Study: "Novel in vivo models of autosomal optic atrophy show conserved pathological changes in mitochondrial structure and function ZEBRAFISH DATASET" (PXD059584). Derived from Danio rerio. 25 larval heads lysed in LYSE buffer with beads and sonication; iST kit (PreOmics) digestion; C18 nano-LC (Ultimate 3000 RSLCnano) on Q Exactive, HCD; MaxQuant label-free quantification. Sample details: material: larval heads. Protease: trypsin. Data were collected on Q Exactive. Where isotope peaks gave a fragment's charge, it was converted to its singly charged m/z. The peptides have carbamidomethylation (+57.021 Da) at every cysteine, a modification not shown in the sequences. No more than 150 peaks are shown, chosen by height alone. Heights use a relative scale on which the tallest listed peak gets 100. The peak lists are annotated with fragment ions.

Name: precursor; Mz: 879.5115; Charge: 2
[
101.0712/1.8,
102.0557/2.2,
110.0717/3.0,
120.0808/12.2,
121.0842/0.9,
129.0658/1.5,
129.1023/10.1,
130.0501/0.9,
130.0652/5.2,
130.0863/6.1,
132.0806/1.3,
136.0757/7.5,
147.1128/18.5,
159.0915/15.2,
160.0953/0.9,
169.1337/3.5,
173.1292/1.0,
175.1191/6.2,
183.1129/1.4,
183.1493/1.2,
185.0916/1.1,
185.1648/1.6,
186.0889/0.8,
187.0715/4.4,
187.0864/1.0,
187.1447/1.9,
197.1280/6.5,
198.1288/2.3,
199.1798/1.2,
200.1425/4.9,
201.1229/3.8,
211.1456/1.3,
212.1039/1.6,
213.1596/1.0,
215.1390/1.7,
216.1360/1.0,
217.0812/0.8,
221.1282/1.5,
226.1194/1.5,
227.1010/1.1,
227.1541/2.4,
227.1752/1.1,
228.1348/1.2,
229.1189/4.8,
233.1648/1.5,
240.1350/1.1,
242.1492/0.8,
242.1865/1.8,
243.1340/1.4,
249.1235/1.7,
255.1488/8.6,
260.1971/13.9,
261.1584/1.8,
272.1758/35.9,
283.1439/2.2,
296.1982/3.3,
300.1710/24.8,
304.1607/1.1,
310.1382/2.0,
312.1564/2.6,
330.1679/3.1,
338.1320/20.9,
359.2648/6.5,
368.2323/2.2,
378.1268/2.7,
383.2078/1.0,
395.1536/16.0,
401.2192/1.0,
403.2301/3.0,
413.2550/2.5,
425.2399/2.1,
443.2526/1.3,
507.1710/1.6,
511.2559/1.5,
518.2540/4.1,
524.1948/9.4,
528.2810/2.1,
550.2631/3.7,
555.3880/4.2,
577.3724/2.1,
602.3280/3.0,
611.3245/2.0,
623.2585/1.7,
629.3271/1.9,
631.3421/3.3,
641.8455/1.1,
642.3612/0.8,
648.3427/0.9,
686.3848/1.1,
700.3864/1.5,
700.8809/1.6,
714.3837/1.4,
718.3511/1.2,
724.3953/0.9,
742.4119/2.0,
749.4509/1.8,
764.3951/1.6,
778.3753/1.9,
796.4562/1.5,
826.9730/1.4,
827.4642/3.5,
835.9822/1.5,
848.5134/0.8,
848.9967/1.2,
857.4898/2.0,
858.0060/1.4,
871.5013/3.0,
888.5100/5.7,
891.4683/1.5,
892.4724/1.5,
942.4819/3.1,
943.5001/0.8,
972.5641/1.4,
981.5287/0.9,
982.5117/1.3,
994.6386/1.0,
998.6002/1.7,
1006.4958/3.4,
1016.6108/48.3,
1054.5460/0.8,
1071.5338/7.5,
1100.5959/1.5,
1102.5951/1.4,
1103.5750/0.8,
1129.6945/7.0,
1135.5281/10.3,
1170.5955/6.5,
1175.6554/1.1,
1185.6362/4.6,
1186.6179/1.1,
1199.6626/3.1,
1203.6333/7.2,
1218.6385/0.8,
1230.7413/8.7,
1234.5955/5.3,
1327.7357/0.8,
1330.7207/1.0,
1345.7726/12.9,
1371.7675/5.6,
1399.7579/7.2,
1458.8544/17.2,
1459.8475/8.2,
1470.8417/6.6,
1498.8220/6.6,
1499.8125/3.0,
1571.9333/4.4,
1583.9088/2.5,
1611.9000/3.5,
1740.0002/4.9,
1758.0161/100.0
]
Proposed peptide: no reliable match
Observed mass: 1757.008 Da